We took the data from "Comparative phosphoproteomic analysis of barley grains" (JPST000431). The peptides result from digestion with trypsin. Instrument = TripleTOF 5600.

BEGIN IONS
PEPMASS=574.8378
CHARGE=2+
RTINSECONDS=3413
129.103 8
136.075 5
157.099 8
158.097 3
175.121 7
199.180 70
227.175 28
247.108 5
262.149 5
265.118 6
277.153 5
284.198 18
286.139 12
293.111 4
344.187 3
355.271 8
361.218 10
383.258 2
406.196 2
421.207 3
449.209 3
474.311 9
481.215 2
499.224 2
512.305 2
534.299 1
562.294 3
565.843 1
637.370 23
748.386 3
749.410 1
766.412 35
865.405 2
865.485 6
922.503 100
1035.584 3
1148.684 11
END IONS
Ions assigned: internal GV-28 = 129.103, Y immonium = 136.075, internal GV = 157.099, y1 = 175.121, a2 = 199.180, b2 = 227.175, y2 = 262.149, internal YI = 277.153, b3 = 284.198, internal GVE = 286.139, y3-17 = 344.187, a4 = 355.271, y3 = 361.218, b4 = 383.258, internal EYI = 406.196, y4 = 474.311, b5 = 512.305, prec-18^2 = 565.843, y5 = 637.370, y6-18 = 748.386, y6 = 766.412, y7 = 865.485, y8 = 922.503, y9 = 1035.584
Sequence: LIGVEYIVSR
Confidence in the match: 99%
Chemical formula: C53H89N13O15 | Monoisotopic mass: 1147.6601 Da | Matched intensity: 89% | Cleavages seen: 9 of 9 | Order not fixed by the main ion series: none